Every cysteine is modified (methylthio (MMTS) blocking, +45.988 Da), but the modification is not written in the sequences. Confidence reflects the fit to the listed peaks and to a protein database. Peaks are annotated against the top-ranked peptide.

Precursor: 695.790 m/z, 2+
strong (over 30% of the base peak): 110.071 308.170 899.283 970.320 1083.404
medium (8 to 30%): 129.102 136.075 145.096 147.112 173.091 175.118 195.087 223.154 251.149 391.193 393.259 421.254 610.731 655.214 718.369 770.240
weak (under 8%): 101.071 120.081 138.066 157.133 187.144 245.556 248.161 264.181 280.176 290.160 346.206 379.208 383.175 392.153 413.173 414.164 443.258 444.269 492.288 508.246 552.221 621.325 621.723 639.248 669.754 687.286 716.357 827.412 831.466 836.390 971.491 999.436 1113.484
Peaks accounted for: 175.12 = y(1), 391.19 = y(3), 655.21 = y(5), 770.24 = y(6), 899.28 = y(7), 970.32 = y(8), 1083.40 = y(9), 610.73 = y(10)²⁺, 639.25 = y(11)²⁺, 308.17 = b(3), 421.25 = b(4), 492.29 = b(5), 290.16 = b(3)-H2O, 280.18 = a(3), 393.26 = a(4), 195.09 = internal GH, 223.15 = internal HL-CO, 251.15 = internal HL, 379.21 = internal GHLA, 110.07 = Imm-H
Rank 1: IGHLAEDCDSER
P(correct): 0.99
Share of listed intensity explained: 76%
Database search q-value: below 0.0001
From protein: Zinc finger protein GIS2 (GIS2, P53849)
Organism: Saccharomyces cerevisiae
Observed mass: 1389.565 Da
Order taken from the database: C8-D9, S10-E11

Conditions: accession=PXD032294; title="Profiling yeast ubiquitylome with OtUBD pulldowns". Source species: Saccharomyces cerevisiae. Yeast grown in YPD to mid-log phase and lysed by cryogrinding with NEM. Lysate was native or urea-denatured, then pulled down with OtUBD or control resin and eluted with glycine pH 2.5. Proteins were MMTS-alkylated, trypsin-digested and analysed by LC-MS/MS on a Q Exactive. Recorded for this sample: material: whole cell lysate, affinity pulldown eluate; medium: YPD; time: mid-exponential phase. The protease used was trypsin. Recorded on Q Exactive.